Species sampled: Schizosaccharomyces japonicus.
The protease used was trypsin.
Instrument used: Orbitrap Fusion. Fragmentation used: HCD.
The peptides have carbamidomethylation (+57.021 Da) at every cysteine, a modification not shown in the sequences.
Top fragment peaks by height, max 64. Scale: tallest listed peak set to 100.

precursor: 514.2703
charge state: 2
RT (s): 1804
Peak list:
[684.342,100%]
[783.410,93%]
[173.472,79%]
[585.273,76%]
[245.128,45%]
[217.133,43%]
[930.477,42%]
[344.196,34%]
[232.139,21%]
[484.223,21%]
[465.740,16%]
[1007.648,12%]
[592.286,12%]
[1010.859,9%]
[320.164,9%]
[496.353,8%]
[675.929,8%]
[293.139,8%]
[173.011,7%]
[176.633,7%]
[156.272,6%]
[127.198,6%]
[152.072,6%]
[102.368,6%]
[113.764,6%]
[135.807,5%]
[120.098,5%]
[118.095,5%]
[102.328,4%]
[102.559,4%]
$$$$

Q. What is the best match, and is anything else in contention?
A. PFVVTHDGR
Estimated probability: 0.99
Competing matches: nothing close

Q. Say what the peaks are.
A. 232.139 = y2+, 484.223 = y4+, 585.273 = y5+, 293.139 = y5++, 684.342 = y6+, 783.410 = y7+, 930.477 = y8+, 465.740 = y8++, 245.128 = b2+, 344.196 = b3+, 217.133 = a2+